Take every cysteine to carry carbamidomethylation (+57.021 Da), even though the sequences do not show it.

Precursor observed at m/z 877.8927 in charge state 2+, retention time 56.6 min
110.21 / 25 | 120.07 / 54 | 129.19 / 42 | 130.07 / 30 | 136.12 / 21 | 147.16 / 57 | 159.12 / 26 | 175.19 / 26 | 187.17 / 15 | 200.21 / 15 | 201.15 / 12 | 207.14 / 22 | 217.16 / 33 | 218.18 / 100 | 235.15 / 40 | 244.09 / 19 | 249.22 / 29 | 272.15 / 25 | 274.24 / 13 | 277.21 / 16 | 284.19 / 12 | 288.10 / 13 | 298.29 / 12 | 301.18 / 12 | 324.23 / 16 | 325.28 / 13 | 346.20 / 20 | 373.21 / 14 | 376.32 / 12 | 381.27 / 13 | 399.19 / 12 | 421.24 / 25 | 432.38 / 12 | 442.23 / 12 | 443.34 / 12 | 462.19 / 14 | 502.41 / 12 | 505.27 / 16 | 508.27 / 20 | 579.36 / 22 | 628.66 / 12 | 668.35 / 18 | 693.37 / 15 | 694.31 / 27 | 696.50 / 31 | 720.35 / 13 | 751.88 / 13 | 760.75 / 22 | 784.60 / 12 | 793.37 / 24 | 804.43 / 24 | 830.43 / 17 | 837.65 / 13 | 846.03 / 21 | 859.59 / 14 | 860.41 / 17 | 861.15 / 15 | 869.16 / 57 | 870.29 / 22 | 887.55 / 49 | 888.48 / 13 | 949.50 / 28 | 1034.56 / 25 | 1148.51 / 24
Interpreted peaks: 147.16 is y1 +K | 218.18 is y2 +A | 462.19 is y4 +ED | 830.43 is y7 +PRD | 887.55 is y8 +G | 1034.56 is y9 +F | 1148.51 is y10 +N | 696.50 is y12++ +GW | 804.43 is y14++ +SE | 235.15 is b2 +FS | 421.24 is b4 +EG | 129.19 is y1-H2O | 200.21 is y2-H2O | 217.16 is b2-H2O | 346.20 is b3-H2O | 207.14 is a2 | 579.36 is a5 | 693.37 is a6 | 869.16 is parent-H2O++ | 159.12 is imm W | 888.48 is y8 isotope
Likeliest peptide: FSEGWNFGPRDEDAK - 99%
Modifications: none
Formula: C78H107N21O26
Error: +0.7 ppm
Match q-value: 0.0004
Neutral mass: 1753.771 Da

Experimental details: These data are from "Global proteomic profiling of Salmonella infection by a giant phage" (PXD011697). The sample was prepared from Salmonella phage SPN3US. Recorded for this sample: material: cells; medium: M9CA medium with glucose. Digestion: trypsin. Acquisition instrument: Orbitrap Fusion Lumos. The fragment scans are low resolution (about ±0.5 m/z).